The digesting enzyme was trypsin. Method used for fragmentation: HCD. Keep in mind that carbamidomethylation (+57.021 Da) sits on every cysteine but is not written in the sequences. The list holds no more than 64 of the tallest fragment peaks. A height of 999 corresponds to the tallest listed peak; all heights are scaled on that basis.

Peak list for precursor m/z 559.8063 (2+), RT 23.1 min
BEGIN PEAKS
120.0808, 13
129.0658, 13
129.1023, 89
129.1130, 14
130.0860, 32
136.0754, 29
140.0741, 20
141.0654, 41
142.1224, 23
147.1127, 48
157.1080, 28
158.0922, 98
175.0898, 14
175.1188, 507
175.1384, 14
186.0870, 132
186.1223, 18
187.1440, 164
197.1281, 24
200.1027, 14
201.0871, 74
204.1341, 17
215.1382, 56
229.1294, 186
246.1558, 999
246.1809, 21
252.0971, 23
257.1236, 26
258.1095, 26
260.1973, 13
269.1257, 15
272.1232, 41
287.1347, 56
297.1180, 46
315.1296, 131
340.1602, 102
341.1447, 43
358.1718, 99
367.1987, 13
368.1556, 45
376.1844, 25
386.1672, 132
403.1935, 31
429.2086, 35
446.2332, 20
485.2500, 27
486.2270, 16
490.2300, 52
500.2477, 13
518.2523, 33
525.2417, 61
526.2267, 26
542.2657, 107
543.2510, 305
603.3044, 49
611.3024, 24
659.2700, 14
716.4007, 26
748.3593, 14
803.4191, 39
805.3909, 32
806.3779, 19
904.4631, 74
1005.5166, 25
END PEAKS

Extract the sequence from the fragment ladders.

Charge 2+ and m/z 559.8063 put the neutral mass of the precursor at 1117.598 Da.

y ladder, read from the C-terminal end, beginning with water plus a proton (19.018):
y1 147.1127: +128.0949 = K
y3 376.1844: +229.0717 = a gap that may be D + N (this step gives no order)
y4 490.2300: +114.0456 = N
y5 603.3044: +113.0744 = L/I
y6 716.4007: +113.0963 = L/I
y7 803.4191: +87.0184 = S
y8 904.4631: +101.0440 = T
y9 1005.5166: +101.0535 = T
MH+ - last y ion: 113.09 = L/I

Result: LTTSLLN[229.0717]K, incomplete where a mass is shown. Leu and Ile weigh the same, so both are written L.

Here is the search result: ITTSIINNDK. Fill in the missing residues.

- ND: calculated 229.070, observed 229.0717
Whole peptide: calculated 1117.598 Da, measured 1117.598.

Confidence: 0.99
Fragment annotation: 129.1023 [y_1-H2O], 130.0860 [y_1-NH3], 147.1127 [y_1], 187.1440 [a_2], 197.1281 [b_2-H2O], 215.1382 [b_2], 358.1718 [y_3-H2O], 376.1844 [y_3], 490.2300 [y_4], 603.3044 [y_5], 716.4007 [y_6], 803.4191 [y_7], 904.4631 [y_8], 1005.5166 [y_9]